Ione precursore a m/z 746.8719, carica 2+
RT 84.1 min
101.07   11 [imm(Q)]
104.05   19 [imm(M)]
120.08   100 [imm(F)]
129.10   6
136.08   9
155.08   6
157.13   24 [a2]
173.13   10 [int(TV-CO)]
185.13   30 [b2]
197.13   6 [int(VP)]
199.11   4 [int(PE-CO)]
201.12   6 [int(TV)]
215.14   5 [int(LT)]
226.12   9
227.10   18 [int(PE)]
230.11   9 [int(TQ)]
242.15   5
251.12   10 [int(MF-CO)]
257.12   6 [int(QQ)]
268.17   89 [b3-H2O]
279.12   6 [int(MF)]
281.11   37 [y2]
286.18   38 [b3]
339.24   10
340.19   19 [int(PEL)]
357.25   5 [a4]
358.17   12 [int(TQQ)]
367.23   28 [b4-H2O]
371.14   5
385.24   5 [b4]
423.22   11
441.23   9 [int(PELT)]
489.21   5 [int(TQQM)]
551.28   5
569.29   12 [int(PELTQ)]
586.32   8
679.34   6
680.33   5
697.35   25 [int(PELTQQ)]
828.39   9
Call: ALTVPELTQQMFD
Match confidence: 60%
Could also be: another sequence or form 40%
Observed mass: 1491.729 Da

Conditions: organism=Drosophila melanogaster. The proteins were cleaved with trypsin. The measurements used Q Exactive as the mass spectrometer and HCD for fragmentation.